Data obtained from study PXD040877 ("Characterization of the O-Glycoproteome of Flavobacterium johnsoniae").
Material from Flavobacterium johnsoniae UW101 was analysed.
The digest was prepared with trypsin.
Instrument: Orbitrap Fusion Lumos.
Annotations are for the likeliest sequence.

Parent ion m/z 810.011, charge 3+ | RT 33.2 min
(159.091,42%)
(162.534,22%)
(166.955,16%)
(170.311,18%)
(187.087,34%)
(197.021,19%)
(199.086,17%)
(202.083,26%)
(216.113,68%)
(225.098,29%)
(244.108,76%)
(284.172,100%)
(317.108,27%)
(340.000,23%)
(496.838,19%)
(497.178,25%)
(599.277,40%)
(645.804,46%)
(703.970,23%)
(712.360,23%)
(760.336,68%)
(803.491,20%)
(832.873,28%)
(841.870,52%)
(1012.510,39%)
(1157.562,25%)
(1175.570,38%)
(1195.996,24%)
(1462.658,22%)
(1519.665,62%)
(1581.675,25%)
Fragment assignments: 284.172 = y2, 599.277 = y5, 712.360 = y6, 1012.510 = y9, 1175.570 = y10, 645.804 = y11++, 1462.658 = y13, 1519.665 = y14, 760.336 = y14++, 841.870 = y15++, 244.108 = b2, 1157.562 = y10-H2O, 832.873 = y15-H2O++, 216.113 = a2, 202.083 = internal SN, 317.108 = internal DSN, 159.091 = immonium W
Putative peptide: GWDSNWYGGN(+0.98)DYGDKLAEDHK
Confidence: 95%
Chemical formula: C107H142N28O38; Calculated monoisotopic mass: 2427.0040 Da; Explained intensity: 71%; Backbone bonds with an ion: 10 of 20; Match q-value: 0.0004; Protein: Small ribosomal subunit protein uS3 (rpsC, A5FMZ4); Location: 17-37; Measured neutral mass: 2427.011 Da; Residues whose order the peaks leave open: G1-W2, D3-W6, G9-N10, G13-K15, A17-D19, H20-K21